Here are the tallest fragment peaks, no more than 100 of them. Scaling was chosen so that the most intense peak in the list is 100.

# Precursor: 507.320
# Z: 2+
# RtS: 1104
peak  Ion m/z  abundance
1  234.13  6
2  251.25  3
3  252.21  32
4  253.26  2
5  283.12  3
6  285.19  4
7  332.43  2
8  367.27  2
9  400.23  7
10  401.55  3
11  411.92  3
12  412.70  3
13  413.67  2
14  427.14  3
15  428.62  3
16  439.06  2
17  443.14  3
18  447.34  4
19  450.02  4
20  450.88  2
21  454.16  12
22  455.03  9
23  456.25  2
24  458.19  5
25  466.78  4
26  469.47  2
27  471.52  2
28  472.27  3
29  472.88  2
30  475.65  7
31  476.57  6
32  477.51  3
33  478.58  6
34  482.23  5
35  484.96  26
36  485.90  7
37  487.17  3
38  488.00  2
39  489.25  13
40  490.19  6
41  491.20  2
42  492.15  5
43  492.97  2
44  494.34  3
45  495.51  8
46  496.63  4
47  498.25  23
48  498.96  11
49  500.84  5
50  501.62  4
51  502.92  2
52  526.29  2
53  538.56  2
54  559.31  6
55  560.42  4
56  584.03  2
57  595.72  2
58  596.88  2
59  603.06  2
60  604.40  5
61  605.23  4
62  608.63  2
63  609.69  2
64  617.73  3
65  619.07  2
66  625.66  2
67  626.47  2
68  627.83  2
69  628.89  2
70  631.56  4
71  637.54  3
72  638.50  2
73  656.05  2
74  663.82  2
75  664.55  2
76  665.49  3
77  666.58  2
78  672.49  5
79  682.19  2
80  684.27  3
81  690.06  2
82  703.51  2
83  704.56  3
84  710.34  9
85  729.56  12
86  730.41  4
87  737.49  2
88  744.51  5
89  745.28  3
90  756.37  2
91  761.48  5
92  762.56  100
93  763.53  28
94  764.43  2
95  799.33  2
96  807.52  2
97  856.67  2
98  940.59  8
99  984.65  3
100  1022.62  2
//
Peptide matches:
1. VGQLLK[Label:13C(6)15N(2)]DPK[Label:13C(6)15N(2)] - 95%
Bonds covered: 2 of 8; Protein: ATP synthase peripheral stalk subunit OSCP, mitochondrial (Atp5po, Q9DB20); Residues: 65-73; Protein's organism: Mus musculus; Residues whose order the peaks leave open: V1-Q3, L4-D7, P8-K9
Interpreted peaks: 252.21: y(2), 285.19: b(3), 494.34: b(5)-NH3, 498.25: precursor-H2O++, 729.56: y(6), 730.41: y(6) iso1, 744.51: b(7)-H2O, 762.56: b(7), 763.53: b(7) iso1

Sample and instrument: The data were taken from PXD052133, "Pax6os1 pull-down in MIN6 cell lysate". Source species: Mus musculus. RNA pull-down to identify proteins binding the lncRNA Pax6os1 in the mouse insulinoma beta cell line MIN6. In vitro transcribed aptamer-tagged Pax6os1 or a control Slc16a1 3' UTR RNA was incubated with heavy or light SILAC-labelled MIN6 lysates respectively, and the eluates were mixed and analysed in two replicate sets. Digest: trypsin. Mass spectrometer Orbitrap Fusion, fragmentation CID. Fragment masses are of low resolution, good to about 0.5 m/z.